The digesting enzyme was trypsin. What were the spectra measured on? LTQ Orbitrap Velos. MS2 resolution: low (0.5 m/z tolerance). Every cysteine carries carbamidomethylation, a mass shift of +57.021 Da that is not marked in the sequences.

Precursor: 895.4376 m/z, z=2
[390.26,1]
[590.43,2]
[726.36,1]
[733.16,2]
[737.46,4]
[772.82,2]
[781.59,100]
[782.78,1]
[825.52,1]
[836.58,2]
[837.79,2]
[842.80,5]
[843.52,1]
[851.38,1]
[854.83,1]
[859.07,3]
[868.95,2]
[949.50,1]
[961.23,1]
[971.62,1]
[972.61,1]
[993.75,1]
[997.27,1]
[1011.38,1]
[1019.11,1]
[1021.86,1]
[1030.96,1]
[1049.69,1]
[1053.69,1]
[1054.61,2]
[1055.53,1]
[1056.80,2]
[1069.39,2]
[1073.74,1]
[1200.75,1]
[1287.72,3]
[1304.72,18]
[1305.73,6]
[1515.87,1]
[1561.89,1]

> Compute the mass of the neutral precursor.
1788.861 Da; that is (m/z − 1.00728) times 2.

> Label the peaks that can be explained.
390.26 is y3, 590.43 is y5, 737.46 is y6, 781.59 is y13++, 836.58 is y7, 1287.72 is y11-NH3, 1304.72 is y11, 1305.73 is y11 isotope

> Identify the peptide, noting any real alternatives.
DIPCPEELVFTVDQK
Match probability: 99%